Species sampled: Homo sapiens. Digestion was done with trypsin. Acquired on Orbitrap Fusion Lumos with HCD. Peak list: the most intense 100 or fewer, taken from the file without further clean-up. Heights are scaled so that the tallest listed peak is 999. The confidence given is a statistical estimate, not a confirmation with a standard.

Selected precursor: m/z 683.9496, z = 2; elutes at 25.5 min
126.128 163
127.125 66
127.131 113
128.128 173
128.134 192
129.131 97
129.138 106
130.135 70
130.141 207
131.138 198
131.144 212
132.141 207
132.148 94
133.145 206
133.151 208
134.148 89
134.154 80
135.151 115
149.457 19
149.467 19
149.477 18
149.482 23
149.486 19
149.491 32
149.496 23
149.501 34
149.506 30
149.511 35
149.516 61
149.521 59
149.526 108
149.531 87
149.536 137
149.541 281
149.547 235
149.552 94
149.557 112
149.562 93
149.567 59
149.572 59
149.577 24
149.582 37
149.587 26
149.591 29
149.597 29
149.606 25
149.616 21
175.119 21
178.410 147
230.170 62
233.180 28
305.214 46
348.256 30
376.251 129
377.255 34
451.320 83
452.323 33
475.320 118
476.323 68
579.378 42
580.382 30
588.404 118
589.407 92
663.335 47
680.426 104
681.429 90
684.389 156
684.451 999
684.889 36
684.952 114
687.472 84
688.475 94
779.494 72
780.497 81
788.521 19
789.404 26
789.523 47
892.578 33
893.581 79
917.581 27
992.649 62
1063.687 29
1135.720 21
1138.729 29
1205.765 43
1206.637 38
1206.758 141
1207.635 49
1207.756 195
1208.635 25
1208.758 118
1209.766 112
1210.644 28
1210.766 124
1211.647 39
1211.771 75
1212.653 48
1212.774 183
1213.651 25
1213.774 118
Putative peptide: [+304.2071]-AVIVTQK[+304.2071] (prob. 99%)
Mods: a TMTpro tag on the N-terminus and a TMTpro tag on K7; Monoisotopic mass: 1365.8841 Da; Intensity explained: 42%; Specificity: one end was not made by the enzyme
Assignments: 131.144 reporter | 133.151 reporter | 132.141 reporter | 130.141 reporter | 133.145 reporter | 131.138 reporter | 128.134 reporter | 128.128 reporter | 126.128 reporter | 376.251 b_1 | 588.404 b_3 | 475.320 b_2 | 135.151 reporter | 127.131 reporter | 129.138 reporter | 680.426 y_3 | 129.131 reporter | 132.148 reporter | 589.407 b_3+i | 681.429 y_3+i | 134.148 reporter | 687.472 b_4 | 451.320 y_1 | 134.154 reporter | 779.494 y_4 | 130.135 reporter | 476.323 b_2+i | 127.125 reporter | 305.214 intact tag | 579.378 y_2 | 377.255 b_1+i | 892.578 y_5 | 452.323 y_1+i | 348.256 a_1 | 580.382 y_2+i | 788.521 b_5